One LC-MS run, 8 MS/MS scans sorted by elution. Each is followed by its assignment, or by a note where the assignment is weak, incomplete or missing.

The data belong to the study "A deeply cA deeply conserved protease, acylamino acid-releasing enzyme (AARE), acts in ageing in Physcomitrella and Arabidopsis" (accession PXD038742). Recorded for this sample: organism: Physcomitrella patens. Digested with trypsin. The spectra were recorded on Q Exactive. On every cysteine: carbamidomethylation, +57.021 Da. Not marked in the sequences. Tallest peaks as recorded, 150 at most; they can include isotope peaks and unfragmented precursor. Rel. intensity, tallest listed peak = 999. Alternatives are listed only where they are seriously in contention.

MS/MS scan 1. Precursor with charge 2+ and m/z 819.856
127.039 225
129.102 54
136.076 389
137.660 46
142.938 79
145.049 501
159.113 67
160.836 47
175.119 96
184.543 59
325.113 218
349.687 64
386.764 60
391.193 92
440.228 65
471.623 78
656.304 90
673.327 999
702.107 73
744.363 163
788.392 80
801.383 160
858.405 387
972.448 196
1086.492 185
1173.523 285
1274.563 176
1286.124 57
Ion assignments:
immonium Y: 136.076
y1: 175.119
y3: 391.193
y6-NH3: 656.304
y6: 673.327
y7: 744.363
y8: 801.383
y9: 858.405
y10: 972.448
y11: 1086.492
y12: 1173.523
y13: 1274.563
Candidates:
#1 GGYSTSNNGGAPANSER (very strong, 99%)
Mods: none | Formula: C64H99N23O28 | Share of listed intensity explained: 64% | Neutral mass: 1637.697 Da

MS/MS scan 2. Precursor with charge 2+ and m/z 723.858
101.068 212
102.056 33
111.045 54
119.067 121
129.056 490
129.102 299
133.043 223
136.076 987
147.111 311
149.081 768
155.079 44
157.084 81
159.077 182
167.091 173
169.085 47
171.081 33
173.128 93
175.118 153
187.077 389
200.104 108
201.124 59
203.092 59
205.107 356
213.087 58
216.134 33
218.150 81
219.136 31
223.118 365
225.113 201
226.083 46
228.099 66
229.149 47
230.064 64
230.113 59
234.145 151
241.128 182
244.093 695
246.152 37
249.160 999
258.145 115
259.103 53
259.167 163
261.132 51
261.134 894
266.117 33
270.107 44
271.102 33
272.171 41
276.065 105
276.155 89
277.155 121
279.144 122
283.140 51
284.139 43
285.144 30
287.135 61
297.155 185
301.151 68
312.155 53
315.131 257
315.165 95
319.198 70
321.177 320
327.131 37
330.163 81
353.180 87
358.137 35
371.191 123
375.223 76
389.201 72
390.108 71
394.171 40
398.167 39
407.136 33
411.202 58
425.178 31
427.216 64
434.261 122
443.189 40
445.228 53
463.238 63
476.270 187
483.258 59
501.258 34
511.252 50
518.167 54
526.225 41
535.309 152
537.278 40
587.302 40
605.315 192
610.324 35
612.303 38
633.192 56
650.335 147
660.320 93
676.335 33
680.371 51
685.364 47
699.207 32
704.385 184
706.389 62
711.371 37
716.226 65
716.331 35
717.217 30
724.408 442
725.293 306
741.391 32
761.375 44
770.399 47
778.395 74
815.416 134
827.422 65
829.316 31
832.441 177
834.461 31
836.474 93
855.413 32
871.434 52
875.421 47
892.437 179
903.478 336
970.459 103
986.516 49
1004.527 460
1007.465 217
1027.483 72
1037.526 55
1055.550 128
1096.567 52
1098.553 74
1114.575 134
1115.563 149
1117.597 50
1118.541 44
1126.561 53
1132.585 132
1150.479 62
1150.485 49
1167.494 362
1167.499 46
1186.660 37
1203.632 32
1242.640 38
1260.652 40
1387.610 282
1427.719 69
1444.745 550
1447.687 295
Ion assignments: nothing assigned
Candidates: not identified
Neutral mass: 1445.701 Da

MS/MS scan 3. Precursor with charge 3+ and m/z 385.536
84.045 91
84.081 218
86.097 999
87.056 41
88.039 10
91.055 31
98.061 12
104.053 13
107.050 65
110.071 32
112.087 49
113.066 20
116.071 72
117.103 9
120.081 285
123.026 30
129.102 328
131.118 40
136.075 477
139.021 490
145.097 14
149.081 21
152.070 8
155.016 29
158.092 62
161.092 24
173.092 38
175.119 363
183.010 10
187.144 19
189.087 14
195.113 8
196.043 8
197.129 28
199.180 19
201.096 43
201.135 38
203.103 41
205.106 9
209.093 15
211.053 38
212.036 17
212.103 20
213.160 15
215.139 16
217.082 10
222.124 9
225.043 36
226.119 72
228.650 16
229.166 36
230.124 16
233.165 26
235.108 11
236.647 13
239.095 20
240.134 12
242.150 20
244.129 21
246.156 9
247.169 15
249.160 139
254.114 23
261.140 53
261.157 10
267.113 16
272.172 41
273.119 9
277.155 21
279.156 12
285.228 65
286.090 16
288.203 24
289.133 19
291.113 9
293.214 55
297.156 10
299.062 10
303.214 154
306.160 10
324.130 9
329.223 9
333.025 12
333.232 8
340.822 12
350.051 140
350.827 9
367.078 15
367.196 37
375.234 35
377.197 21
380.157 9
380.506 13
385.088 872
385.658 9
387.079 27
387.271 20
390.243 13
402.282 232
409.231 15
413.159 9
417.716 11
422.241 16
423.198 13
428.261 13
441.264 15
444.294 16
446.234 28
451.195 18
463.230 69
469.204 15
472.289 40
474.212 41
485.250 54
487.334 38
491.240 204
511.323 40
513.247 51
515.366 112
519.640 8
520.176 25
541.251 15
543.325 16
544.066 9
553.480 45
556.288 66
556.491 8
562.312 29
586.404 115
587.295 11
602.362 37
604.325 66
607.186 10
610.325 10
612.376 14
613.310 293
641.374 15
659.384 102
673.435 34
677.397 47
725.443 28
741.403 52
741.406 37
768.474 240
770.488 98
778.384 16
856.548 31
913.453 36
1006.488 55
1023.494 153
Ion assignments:
immonium Q-NH3: 84.045
immonium K-NH3: 84.081
immonium L/I: 86.097
immonium D: 88.039
immonium R-NH3: 112.087
immonium F: 120.081
immonium Y: 136.075
y1-NH3: 158.092
y1: 175.119
b2: 242.150
y3: 485.250
y4: 556.288
y5: 613.310
y6: 741.403
y8: 913.453
y9-H2O: 1023.494
Candidates:
#1 IQGDKGAFYR (moderate, 80%)
Neutral mass: 1153.586 Da

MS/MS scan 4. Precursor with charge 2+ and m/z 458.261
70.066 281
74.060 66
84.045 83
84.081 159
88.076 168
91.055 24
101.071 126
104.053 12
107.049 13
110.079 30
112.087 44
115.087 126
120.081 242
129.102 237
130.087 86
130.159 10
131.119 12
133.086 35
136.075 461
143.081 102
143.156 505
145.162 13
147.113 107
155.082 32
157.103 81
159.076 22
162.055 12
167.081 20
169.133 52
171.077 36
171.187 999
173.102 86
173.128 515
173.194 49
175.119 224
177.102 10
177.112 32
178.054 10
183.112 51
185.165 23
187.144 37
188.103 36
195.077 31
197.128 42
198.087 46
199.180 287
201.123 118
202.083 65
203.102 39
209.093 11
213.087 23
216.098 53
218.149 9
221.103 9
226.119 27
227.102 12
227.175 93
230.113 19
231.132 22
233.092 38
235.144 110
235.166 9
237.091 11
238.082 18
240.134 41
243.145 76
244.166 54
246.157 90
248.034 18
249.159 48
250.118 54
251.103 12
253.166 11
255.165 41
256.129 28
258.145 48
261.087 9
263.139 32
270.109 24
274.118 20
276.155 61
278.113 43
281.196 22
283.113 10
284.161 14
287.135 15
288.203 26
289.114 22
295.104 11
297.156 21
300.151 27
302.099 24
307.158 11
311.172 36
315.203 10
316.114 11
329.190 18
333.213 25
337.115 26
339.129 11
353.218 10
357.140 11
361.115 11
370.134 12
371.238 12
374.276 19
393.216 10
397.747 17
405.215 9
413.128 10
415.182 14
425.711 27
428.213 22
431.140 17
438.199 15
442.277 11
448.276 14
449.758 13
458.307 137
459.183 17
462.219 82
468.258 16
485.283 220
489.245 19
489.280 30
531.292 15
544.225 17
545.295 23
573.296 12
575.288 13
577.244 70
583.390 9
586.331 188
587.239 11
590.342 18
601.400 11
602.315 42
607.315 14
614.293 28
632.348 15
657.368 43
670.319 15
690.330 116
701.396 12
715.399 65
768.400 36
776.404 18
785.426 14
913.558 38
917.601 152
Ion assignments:
immonium P: 70.066
a1: 74.060
immonium K-NH3: 84.081
y1-H2O: 129.102
y1-NH3: 130.087
y1: 147.113
a2: 173.128
b2-H2O: 183.112
b2: 201.123
y3-H2O: 315.203
y3: 333.213
b4-H2O: 353.218
y5: 545.295
y6: 602.315
y7: 715.399
Candidates:
#1 TVLGPDSVK (moderate, 70%)
Neutral mass: 914.507 Da

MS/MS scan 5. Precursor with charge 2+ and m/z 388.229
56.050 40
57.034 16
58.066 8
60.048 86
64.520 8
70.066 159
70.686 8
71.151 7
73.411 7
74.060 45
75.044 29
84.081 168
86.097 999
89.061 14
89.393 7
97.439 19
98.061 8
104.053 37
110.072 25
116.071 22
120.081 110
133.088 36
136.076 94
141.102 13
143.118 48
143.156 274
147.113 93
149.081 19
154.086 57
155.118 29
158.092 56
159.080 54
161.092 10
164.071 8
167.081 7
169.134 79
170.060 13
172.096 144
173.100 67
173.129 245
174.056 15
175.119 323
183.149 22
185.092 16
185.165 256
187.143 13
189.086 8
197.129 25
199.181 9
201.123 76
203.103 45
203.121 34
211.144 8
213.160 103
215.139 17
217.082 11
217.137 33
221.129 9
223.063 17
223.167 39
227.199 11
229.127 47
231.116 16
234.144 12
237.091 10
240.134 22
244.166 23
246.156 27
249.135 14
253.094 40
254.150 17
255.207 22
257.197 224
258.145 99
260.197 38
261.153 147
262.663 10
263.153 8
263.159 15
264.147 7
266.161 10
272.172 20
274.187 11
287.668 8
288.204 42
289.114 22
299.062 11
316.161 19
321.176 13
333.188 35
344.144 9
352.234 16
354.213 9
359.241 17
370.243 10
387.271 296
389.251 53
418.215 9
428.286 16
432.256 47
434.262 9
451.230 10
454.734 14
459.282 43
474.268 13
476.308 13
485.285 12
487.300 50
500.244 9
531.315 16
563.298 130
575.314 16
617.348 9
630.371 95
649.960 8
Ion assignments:
immonium L/I: 86.097
immonium M: 104.053
y1-NH3: 158.092
y1: 175.119
a2: 185.165
b2: 213.160
y2-NH3: 229.127
internal VSA-H2O: 240.134
y2: 246.156
internal VSA: 258.145
y3-NH3: 316.161
y3: 333.188
y4: 432.256
y5: 563.298
Candidates:
#1 IVMVSAR (moderate, 75%)
Neutral mass: 774.443 Da

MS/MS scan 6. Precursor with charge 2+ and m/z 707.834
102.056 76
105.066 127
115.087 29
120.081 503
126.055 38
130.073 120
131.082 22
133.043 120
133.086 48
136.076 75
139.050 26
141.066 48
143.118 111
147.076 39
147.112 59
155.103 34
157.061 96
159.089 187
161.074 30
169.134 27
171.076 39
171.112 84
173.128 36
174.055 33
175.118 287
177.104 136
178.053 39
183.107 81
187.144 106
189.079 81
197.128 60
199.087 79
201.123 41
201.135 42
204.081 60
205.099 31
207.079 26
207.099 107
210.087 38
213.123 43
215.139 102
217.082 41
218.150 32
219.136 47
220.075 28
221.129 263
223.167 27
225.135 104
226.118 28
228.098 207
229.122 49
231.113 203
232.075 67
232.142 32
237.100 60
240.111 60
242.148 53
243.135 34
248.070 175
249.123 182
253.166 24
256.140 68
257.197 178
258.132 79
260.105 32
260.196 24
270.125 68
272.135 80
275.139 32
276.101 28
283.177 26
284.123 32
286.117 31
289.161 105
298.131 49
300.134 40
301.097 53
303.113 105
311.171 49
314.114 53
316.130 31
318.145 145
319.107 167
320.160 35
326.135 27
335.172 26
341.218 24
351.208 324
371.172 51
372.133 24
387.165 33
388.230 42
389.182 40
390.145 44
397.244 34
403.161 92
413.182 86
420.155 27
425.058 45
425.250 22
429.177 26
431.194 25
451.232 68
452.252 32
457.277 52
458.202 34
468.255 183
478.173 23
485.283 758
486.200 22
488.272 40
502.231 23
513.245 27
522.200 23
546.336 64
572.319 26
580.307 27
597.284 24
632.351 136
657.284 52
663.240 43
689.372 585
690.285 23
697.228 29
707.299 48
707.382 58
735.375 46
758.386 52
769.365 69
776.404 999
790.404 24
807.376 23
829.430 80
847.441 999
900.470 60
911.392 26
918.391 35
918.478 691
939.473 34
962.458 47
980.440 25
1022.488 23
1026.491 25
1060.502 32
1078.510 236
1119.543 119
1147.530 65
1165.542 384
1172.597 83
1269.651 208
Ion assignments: nothing assigned
Candidates: not identified
Neutral mass: 1413.653 Da

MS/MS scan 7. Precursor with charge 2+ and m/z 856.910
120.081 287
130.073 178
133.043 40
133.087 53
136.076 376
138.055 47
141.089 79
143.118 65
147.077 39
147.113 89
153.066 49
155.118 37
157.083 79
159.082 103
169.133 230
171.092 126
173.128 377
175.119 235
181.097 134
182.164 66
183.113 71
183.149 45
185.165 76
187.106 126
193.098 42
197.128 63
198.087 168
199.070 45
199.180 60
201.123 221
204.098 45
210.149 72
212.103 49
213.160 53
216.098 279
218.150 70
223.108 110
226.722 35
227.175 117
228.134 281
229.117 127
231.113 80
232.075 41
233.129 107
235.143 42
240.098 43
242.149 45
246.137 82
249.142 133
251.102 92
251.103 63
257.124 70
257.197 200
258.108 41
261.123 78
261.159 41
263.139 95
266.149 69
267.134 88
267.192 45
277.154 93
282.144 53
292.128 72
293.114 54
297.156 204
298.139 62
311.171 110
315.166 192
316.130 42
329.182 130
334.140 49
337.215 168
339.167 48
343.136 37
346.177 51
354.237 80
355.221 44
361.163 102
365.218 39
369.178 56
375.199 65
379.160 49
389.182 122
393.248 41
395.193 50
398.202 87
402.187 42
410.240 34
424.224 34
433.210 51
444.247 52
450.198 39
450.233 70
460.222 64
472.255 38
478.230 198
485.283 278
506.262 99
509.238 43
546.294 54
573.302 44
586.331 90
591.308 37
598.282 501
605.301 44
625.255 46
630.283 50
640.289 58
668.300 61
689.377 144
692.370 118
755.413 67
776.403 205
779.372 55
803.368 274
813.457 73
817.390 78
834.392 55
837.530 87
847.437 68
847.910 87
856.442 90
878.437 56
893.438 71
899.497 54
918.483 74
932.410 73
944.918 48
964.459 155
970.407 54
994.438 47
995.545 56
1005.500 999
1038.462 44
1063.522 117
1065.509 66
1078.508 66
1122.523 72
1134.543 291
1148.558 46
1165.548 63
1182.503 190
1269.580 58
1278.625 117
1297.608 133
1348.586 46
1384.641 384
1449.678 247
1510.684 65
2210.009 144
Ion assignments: nothing assigned
Candidates: unknown
Neutral mass: 1711.805 Da

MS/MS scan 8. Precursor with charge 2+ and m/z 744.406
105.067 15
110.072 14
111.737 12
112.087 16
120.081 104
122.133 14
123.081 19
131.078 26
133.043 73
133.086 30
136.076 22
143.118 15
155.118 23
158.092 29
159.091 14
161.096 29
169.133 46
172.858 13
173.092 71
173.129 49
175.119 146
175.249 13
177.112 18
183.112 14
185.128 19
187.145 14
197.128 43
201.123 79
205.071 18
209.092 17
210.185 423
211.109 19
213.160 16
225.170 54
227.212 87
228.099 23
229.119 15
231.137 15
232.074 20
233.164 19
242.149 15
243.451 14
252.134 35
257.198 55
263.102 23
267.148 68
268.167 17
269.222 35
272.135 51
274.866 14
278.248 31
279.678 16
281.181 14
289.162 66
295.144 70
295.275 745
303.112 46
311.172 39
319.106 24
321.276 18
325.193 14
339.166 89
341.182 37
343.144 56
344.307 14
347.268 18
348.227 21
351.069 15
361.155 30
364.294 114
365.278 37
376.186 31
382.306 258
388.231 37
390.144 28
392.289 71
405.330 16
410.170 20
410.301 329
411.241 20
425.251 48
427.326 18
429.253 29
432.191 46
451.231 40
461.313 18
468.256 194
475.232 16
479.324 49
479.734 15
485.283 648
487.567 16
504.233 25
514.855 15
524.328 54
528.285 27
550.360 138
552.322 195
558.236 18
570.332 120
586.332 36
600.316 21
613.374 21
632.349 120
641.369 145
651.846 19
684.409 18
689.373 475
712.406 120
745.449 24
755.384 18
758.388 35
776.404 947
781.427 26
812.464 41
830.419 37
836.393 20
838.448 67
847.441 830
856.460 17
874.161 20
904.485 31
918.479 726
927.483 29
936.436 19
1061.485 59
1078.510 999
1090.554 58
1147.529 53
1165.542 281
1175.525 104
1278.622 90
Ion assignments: nothing assigned
Candidates: unidentified
Neutral mass: 1486.797 Da